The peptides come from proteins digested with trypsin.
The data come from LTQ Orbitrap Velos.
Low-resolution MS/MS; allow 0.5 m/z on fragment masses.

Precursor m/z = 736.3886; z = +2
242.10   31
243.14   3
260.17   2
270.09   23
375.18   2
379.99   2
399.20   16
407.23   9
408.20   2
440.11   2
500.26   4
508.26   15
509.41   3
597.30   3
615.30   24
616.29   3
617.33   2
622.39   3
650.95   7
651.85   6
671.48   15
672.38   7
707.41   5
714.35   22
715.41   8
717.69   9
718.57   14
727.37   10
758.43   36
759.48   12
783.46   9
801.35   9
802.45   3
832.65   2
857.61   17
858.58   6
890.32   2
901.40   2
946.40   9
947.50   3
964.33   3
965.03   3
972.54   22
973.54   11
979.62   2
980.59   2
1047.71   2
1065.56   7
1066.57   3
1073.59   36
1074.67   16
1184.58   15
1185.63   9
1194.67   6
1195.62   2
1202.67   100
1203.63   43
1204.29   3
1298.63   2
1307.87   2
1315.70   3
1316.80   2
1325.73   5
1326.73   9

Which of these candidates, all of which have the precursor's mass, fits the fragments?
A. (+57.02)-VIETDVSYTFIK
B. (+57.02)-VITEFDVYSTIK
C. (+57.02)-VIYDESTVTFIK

Candidate A, (+57.02)-VIETDVSYTFIK. Count the b and y ions that match: 20 for A, 7 for B and 9 for C.

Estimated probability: 85%
Assignments:
242.10	a2
260.17	y2
270.09	b2
399.20	b3
407.23	y3
408.20	y3 isotope
500.26	b4
508.26	y4
509.41	y4 isotope
597.30	b5-H2O
615.30	b5
616.29	b5 isotope
671.48	y5
672.38	y5 isotope
714.35	b6
715.41	b6 isotope
727.37	precursor-H2O++
758.43	y6
759.48	y6 isotope
783.46	b7-H2O
801.35	b7
802.45	b7 isotope
857.61	y7
858.58	y7 isotope
946.40	b8-H2O
947.50	b8-H2O isotope
964.33	b8
972.54	y8
973.54	y8 isotope
1065.56	b9
1066.57	b9 isotope
1073.59	y9
1074.67	y9 isotope
1184.58	y10-H2O or a10
1194.67	b10-H2O
1195.62	b10-H2O isotope
1202.67	y10
1203.63	y10 isotope
1298.63	y11-NH3
1315.70	y11
1316.80	y11 isotope
1325.73	b11